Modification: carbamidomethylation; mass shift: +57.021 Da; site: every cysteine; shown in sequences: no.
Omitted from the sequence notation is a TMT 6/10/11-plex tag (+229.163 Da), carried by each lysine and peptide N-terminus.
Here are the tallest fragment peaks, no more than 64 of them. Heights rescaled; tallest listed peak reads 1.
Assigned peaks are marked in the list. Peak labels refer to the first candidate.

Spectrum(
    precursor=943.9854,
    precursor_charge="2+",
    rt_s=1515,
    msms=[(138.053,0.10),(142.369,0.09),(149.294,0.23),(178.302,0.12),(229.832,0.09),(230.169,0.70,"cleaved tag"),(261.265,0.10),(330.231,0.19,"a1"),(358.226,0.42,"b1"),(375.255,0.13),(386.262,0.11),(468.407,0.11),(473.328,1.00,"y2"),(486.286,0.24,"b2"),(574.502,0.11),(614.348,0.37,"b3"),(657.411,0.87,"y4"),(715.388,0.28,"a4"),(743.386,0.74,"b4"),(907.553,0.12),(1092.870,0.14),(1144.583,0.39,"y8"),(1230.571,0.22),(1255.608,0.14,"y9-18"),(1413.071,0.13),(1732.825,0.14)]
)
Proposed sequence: QQQEPTCEPSPK (secure)
PTMs: only the fixed ones
Chemical formula: C74[13C]8H133N19[15N]2O27S
Bond coverage: 6 of 11
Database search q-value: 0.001
Source protein: High mobility group protein HMGI-C (Hmga2, P52927)
Location: 35-46
Organism: Mus musculus
Residues the ladder does not order: P5-E8, P9-S10, P11-K12

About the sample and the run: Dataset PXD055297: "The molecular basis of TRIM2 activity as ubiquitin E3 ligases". Organisms in this study: Homo sapiens and Mus musculus. Sample conditions: method: TMT isobaric labelling, high pH reversed-phase fractionation, nanoLC-MS/MS DDA; fraction: fraction 7. Digestion of the proteins employed trypsin. Fragmentation was done with HCD.